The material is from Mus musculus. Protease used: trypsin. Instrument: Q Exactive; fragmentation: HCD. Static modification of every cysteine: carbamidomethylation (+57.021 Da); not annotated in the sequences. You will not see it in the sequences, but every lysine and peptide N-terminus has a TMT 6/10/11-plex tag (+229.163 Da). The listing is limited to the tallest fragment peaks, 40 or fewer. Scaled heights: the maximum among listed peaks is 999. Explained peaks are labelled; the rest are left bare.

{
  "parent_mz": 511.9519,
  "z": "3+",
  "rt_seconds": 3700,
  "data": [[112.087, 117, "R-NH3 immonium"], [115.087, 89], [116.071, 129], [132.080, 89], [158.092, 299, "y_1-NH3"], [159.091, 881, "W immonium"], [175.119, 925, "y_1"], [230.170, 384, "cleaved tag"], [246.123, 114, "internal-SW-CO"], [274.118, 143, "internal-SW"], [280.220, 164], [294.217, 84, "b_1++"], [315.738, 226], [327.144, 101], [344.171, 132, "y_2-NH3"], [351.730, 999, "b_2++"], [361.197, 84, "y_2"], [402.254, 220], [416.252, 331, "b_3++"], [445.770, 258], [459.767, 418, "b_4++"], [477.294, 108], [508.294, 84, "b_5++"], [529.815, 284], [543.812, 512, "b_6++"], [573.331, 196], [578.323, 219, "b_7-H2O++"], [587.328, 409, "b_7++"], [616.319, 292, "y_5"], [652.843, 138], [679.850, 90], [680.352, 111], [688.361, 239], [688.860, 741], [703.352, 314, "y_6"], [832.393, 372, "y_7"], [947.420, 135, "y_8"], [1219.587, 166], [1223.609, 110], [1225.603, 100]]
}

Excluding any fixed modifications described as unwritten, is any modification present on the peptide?
Modifications to report: none.

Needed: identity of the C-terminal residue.
R, that is, arginine.

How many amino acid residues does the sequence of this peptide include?
9 residues in total.

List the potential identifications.
KDESPASWR
Probability correct: 99%
Other contenders: none close

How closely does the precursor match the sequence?
Calculated m/z 511.9524 implies an error of -0.9 ppm.

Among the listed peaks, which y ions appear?
y1, y2, y5, y6, y7 and y8.